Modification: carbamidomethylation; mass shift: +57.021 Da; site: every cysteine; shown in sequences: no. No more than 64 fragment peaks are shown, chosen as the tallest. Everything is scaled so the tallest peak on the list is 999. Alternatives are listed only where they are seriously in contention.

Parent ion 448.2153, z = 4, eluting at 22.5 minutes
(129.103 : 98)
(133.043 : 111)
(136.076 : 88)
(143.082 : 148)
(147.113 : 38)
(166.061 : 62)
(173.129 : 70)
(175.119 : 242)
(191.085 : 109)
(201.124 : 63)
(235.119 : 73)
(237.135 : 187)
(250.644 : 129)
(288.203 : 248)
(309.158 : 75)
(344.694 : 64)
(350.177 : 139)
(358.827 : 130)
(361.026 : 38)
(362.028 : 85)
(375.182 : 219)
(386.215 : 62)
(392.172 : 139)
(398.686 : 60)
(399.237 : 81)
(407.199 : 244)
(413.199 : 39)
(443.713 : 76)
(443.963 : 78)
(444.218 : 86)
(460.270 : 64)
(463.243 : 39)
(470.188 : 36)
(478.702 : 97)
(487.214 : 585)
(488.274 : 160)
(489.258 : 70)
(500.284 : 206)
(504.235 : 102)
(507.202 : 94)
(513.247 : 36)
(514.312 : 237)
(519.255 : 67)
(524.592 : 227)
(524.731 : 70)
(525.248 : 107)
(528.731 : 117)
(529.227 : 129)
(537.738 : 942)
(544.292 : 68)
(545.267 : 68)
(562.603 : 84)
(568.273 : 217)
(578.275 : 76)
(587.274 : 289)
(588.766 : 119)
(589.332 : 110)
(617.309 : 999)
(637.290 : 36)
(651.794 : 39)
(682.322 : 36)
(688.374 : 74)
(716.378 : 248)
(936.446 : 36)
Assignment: SMRIEVTCNHCARR
Estimated probability: 0.99
Mass error: +1.5 ppm
Bonds covered: 10 of 13
Assignments: 133.043 [Imm-C(cam)] | 173.129 [VT-CO internal] | 175.119 [y1] | 191.085 [a2] | 201.124 [VT internal] | 309.158 [b5(2+)] | 350.177 [y5(2+)] | 358.827 [y8(3+)] | 375.182 [b3] | 398.686 [y6-NH3(2+)] | 399.237 [RIE internal] | 407.199 [y6(2+)] | 443.713 [parent-H2O(4+)] | 443.963 [parent-NH3(4+)] | 444.218 [parent-NH3(4+) M+1] | 478.702 [y7-NH3(2+)] | 487.214 [y7(2+)] | 524.592 [y12(3+)] | 528.731 [y8-H2O(2+)] | 529.227 [y8-NH3(2+)] | 537.738 [y8(2+)] | 545.267 [y4-NH3] | 568.273 [y13(3+)] | 587.274 [y9(2+)] | 617.309 [b5] | 651.794 [y10(2+)] | 682.322 [y5-NH3] | 716.378 [b6]

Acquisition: The biological material was derived from Homo sapiens. Sample details: strain: U2OS; treatment: hydroxyurea; time: 24 h; extract: His10-SUMO-2 conjugate purification (denaturing). The sample was digested using trypsin. Fragmented using HCD.